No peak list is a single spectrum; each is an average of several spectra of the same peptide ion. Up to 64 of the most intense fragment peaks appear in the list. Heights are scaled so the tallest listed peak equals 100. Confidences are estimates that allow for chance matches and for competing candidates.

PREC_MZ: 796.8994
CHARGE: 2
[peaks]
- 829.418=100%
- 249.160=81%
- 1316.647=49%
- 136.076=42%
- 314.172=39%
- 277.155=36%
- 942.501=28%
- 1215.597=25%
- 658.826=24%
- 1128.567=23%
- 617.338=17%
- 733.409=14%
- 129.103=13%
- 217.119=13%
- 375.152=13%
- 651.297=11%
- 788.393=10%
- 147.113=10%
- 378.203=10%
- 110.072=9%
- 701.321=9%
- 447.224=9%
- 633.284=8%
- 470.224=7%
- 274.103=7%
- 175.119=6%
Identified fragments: 147.113 = y1 +K | 617.338 = y5 | 829.418 = y7 +PD | 942.501 = y8 +L | 1128.567 = y10 +GE | 1215.597 = y11 +S | 1316.647 = y12 +T | 658.826 = y12²⁺ | 277.155 = b2 +YI | 378.203 = b3 +T | 651.297 = b6 +SGE | 129.103 = y1-H2O | 447.224 = b4-H2O | 633.284 = b6-H2O | 249.160 = a2 | 788.393 = prec-NH3²⁺ | 274.103 = int. SGE | 375.152 = int. TSGE | 136.076 = imm(Y)
Putative peptide: YITSGELPDENARK
Est. probability: 99%
Modified residues: none
Formula: C68H109N19O25
Monoisotopic mass: 1591.7842 Da
Explained intensity: 84%
Bond coverage: 7 of 13
Species: Escherichia coli
Order not fixed by the main ion series: Y1-I2, G5-E6, P8-D9, E10-R13

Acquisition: The material is from Escherichia coli. Fragmentation = HCD.